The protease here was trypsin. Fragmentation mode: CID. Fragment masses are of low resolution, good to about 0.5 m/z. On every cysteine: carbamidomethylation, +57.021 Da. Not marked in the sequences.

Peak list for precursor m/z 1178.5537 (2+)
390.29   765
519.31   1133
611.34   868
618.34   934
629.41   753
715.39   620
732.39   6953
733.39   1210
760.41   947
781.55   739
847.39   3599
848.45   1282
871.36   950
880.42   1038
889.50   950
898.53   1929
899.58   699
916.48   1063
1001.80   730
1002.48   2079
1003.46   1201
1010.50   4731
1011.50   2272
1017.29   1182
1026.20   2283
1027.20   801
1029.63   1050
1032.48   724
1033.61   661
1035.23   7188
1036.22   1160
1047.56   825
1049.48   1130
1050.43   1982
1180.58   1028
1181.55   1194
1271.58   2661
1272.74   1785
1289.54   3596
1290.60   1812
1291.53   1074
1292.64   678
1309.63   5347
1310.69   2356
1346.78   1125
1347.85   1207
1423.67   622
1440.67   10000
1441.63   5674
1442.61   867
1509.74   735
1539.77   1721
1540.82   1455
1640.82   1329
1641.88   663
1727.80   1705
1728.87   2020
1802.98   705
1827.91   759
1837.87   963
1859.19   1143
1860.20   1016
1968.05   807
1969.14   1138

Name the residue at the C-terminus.
Arginine (R).

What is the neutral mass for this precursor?
The expression (m/z − 1.00728) × 2 evaluates to 2355.093 Da.

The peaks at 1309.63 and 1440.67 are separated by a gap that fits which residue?
Observed difference: 131.04. Matching residue: methionine (M). Residue mass: 131.04.

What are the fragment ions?
y3 = 390.29, y4 = 519.31, b5-H2O = 611.34, y5 = 618.34, b5 = 629.41, y6-NH3 = 715.39, y6 = 732.39, y6 13C = 733.39, y7 = 847.39, y7 13C = 848.45, b8-H2O = 898.53, b8-H2O 13C = 899.58, b8 = 916.48, y8 = 1010.50, y8 13C = 1011.50, y18-H2O^2 = 1026.20, b9-H2O = 1029.63, y18^2 = 1035.23, b9 = 1047.56, y9-H2O = 1049.48, y9-NH3 = 1050.43, y10 = 1180.58, b11-H2O = 1271.58, b11-H2O 13C = 1272.74, b11 = 1289.54, b11 13C = 1290.60, y11 = 1309.63, y11 13C = 1310.69, b12 = 1346.78, y12-NH3 = 1423.67, y12 = 1440.67, y12 13C = 1441.63, b13 = 1509.74, y13 = 1539.77, y13 13C = 1540.82, y14 = 1640.82, y14 13C = 1641.88, y15 = 1727.80, y15 13C = 1728.87, b16 = 1837.87

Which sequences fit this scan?
WTPIMSTVMEIGYDNVESQR
ID confidence: 99%

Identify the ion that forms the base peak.
The ion observed at m/z 1440.67 is y12. It represents the last 12 residues (MEIGYDNVESQR), charge 1+.

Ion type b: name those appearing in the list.
b5, b8, b9, b11, b12, b13 and b16.

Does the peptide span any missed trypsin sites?
Missed cleavages: none.

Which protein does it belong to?
Maltoporin (lamB, Q8X5W7, Escherichia coli), residues 341 to 360.